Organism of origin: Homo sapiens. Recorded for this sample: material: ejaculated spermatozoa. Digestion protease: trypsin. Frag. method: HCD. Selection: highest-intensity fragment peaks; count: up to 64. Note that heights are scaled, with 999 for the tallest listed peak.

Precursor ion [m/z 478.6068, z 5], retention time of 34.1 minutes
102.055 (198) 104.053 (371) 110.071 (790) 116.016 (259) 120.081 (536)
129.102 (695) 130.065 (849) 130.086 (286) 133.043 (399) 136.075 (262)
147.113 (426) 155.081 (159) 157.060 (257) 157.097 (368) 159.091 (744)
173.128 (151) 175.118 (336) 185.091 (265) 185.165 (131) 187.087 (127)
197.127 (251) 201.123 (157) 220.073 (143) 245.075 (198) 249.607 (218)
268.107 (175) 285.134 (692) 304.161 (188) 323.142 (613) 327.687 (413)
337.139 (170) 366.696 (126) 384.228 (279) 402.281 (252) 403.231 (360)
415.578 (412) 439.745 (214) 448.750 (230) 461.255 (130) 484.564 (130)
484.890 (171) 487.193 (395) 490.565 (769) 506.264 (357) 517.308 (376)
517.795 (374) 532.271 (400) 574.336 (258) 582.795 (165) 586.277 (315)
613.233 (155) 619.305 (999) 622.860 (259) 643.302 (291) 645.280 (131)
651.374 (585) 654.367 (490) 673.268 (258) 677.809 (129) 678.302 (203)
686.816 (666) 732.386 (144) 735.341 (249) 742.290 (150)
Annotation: {"y1 +K": 147.113, "y3 +RV": 402.281, "y4 +D": 517.308, "y5 +H": 654.367, "y5²⁺": 327.687, "y6²⁺ +I": 384.228, "y7²⁺ +E": 448.750, "y8²⁺ +D": 506.264, "y9²⁺ +C[Carbamidomethyl]": 586.277, "y10²⁺ +N": 643.302, "y11²⁺ +S": 686.816, "y12²⁺ +P": 735.341, "y12³⁺": 490.565, "b2 +FH": 285.134, "b4 +SD": 487.193, "b5 +W": 673.268, "b5²⁺": 337.139, "y1-H2O": 129.102, "y1-NH3": 130.086, "y7-H2O²⁺": 439.745, "y11-H2O²⁺": 677.809, "y11-NH3²⁺": 678.302, "a5": 645.280, "int. SP-CO": 157.097, "int. SP": 185.091, "int. DE": 245.075, "imm. E": 102.055, "imm. H": 110.071, "imm. F": 120.081, "imm. C(cam)": 133.043, "imm. W": 159.091}
Candidates, best first:
1. FHSDWC[Carbamidomethyl]SPSNC[Carbamidomethyl]DEIHDRVK | almost certain
Molecular formula: C100H145N31O34S2 | Monoisotopic mass: 2388.0012 Da | Explained intensity: 55% | Protein: Spermatogenesis-associated protein 6 (SPATA6, Q9NWH7) | Protein's organism: Homo sapiens | Neutral mass: 2387.998 Da | Order not shown by the fragments: F1-H2, S3-D4, C6-S7, R17-V18